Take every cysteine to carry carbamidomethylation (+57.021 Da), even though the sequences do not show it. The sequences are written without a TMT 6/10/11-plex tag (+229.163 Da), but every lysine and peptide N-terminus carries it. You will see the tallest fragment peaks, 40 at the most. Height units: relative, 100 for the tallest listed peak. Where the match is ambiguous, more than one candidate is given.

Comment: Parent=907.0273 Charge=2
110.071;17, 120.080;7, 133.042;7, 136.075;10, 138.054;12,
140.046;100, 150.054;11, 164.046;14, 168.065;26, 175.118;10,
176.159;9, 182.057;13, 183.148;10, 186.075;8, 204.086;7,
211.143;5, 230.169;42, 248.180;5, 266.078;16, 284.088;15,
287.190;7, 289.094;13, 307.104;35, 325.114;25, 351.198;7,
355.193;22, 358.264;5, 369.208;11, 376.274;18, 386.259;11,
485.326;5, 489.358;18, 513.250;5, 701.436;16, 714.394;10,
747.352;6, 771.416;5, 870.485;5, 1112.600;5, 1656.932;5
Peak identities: 376.274 y1, 489.358 y2, 701.436 y4, 287.190 b1, 386.259 b2, 485.326 b3, 714.394 b5, 771.416 b6, 870.485 b7, 1112.600 b9, 358.264 a2, 230.169 tag ion
Proposed peptide: GVVNDGVIEPDLK - 99%
Modifications: only the fixed ones; Formula: C75[13C]8H139N17[15N]2O25; Mass error: +0.1 ppm; Explained intensity: 26%; Bonds covered: 9 of 12; From protein: Uncharacterized protein (NEMVEDRAFT_v1g211848, A7SGB4); Protein positions: 1298-1310; Protein's organism: Nematostella vectensis

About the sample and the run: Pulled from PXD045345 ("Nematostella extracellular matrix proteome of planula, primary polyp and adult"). organism=Nematostella vectensis. Experimental condition: material: decellularized mesoglea (extracellular matrix). The peptides come from proteins digested with trypsin. The instrument in this experiment was Q Exactive.